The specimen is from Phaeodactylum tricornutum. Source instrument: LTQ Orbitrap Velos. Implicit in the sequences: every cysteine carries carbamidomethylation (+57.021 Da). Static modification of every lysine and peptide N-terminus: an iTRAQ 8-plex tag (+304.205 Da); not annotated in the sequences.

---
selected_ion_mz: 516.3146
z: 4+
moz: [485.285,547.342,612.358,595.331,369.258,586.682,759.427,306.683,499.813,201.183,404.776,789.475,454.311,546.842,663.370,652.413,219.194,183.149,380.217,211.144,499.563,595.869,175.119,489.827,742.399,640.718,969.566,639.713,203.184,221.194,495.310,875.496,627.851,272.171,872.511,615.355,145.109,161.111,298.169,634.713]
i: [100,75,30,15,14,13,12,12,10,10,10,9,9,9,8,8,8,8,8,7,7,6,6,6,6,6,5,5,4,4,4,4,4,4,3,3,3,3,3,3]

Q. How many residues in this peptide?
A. 13 amino acid residues.

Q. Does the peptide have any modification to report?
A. No, there is none to report.

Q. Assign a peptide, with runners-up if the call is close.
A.
1. KAVADPLFPSRPR: 0.99

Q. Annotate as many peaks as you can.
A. y(1) 175.119, internal PL-CO 183.149, internal PL 211.144, y(2) 272.171, y(5)-NH3++ 298.169, y(5)++ 306.683, b(1)++ 369.258, y(6)++ 380.217, b(2)++ 404.776, b(3)++ 454.311, y(8)++ 485.285, b(4)++ 489.827, b(5)++ 547.342, y(5)-NH3 595.331, b(6)++ 595.869, y(5) 612.358, y(11)++ 627.851, b(7)++ 652.413, y(12)++ 663.370, y(6)-NH3 742.399, y(6) 759.427, y(7) 872.511, y(8) 969.566

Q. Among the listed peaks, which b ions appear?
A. b1, b2, b3, b4, b5, b6 and b7.

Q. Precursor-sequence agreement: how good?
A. Compared with the calculated m/z (516.3150), the error amounts to -0.8 ppm.